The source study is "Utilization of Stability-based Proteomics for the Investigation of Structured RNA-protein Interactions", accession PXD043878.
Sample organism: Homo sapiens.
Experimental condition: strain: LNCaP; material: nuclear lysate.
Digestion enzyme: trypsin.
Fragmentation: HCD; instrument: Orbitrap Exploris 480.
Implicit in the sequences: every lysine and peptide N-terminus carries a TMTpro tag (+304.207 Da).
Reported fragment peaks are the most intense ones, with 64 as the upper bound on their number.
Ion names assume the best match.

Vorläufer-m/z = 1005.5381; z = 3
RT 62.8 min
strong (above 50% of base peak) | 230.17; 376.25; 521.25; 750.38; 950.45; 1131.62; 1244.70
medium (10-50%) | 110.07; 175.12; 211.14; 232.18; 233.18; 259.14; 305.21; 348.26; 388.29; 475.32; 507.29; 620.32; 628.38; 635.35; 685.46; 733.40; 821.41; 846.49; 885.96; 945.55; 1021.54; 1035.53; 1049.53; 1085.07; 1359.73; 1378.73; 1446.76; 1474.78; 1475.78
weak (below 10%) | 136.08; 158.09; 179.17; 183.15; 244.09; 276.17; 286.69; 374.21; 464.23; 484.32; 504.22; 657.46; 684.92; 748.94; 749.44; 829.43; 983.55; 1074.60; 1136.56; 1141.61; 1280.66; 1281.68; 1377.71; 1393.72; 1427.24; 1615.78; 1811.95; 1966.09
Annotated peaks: y1+ (175.12); y2+ (276.17); y4+ (464.23); y5+ (521.25); y6+ (620.32); y7+ (733.40); y8+ (846.49); y9+ (945.55); y10+ (1074.60); y11+ (1131.62); y12+ (1244.70); y13+ (1359.73); y14+ (1446.76); y16+ (1966.09); y16++ (983.55); b1+ (376.25); b2+ (507.29); b3+ (635.35); b4+ (750.38); b5+ (821.41); b6+ (950.45); b7+ (1049.53); b8+ (1136.56); b11++ (885.96); b14++ (1035.53); b15++ (1085.07); b16++ (1141.61); y1-NH3+ (158.09); y2-NH3+ (259.14); y5-NH3+ (504.22); a1+ (348.26); int(QD) (244.09); cleaved tag (305.21)
Proposed sequence: AMQDAEVSKSDIGEVILVGGMTR
Assignment confidence: 0.99
Competing matches: none found
PTMs: only the fixed ones
Chemical formula: C116[13C]14H222N30[15N]4O42S2
Error: -4.9 ppm
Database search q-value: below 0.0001
Species: Homo sapiens
Neutral mass: 3013.592 Da
Order not shown by the fragments: G20-M21